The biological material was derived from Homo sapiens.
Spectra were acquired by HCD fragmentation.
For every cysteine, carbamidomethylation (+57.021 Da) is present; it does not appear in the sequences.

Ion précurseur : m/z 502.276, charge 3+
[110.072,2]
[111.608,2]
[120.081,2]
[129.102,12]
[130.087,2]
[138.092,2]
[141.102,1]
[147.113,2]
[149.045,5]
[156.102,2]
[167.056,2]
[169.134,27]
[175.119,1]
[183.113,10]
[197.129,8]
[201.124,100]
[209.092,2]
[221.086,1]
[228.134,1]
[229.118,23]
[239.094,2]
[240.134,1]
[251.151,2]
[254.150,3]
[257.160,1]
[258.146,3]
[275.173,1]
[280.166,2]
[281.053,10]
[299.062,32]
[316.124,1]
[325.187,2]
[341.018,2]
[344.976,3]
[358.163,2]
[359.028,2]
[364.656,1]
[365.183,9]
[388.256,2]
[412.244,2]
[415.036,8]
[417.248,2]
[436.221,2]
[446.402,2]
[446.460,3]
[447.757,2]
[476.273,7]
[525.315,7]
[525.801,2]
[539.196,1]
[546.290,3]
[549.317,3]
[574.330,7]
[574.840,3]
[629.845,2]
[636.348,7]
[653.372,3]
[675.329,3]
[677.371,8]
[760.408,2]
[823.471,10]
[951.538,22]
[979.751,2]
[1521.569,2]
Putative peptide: DLEPVGAGIQHLQK
Confidence: 0.99
Other candidates: none
PTMs: none | Theoretical neutral mass: 1503.8045 Da | Explained intensity: 66% | Measured neutral mass: 1503.806 Da | Stretches of unproven order: D1-L2, G8-I9
Peak labels:
147.113: y1
275.173: y2
138.092: y2(2+)
388.256: y3
525.315: y4
653.372: y5
823.471: y7
412.244: y7(2+)
447.757: y8(2+)
951.538: y9
476.273: y9(2+)
525.801: y10(2+)
574.330: y11(2+)
229.118: b2
358.163: b3
129.102: y1-H2O
130.087: y1-NH3
257.160: y2-H2O
258.146: y2-NH3
636.348: y5-NH3
629.845: y12-H2O(2+)
201.124: a2
169.134: internal-PV-CO
197.129: internal-PV
228.134: internal-VGA
251.151: internal-HL
254.150: internal-PVG
325.187: internal-PVGA
110.072: imm(H)